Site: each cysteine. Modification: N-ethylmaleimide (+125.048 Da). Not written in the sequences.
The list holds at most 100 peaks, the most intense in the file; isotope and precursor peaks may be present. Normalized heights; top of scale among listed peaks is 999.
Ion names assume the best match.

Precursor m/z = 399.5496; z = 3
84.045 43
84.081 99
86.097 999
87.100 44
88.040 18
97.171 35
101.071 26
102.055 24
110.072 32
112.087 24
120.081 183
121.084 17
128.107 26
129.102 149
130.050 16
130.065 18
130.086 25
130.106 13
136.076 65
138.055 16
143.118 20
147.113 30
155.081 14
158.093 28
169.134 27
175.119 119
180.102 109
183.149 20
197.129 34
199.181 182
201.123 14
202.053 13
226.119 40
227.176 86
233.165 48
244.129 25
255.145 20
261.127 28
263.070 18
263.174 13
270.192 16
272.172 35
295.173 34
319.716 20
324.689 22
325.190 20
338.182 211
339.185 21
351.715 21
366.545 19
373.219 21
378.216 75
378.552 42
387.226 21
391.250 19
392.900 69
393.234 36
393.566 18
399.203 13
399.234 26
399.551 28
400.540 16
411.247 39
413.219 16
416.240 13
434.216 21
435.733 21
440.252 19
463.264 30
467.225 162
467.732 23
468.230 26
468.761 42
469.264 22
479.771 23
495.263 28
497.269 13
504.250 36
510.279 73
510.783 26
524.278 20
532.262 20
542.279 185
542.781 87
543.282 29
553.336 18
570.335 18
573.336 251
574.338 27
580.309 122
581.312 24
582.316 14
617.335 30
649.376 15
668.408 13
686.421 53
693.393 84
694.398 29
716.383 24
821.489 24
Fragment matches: y1 175.119, y2 338.182, y3 467.225, y4 580.309, y5 693.393, y6 821.489, y6++ 411.247, y7++ 468.761, y8++ 542.279, b2 261.127, b4 504.250, b5 617.335, y1-NH3 158.093, y8-CH4SO++ 510.279, b2-CH4SO 197.129, b4-CH4SO 440.252, b5-CH4SO 553.336, parent-CH4SO+++ 378.216, parent+++ 399.551, int LL-CO 199.181, int LL 227.176, int DK 244.129, int M(ox)D 263.070, imm. E-H2O 84.045, imm. K-NH3 84.081, imm. L/I 86.097, imm. D 88.040, imm. E 102.055, imm. R-NH3 112.087, imm. Y 136.076, imm. L/I 13C 87.100, y2 13C 339.185, parent-CH4SO+++ 13C 378.552, y3 13C 468.230, y7++ 13C 469.264, y8-CH4SO++ 13C 510.783, y8++ 13C 542.781, y8++ 13C2 543.282, y4 13C 581.312, y4 13C2 582.316, y5 13C 694.398
Proposed sequence: LM(ox)DKLLEYR
Match confidence: 0.99
Mass error: -0.1 ppm; Bonds covered: 8 of 8; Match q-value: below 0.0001; Observed mass: 1195.627 Da; Stretches of unproven order: none

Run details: Sample source (organism): Drosophila melanogaster. Recorded for this sample: strain: S2R+; material: cells; genotype: control knockdown (lacZ dsRNA). Proteins were digested with trypsin. Which instrument and fragmentation? Q Exactive Plus and HCD.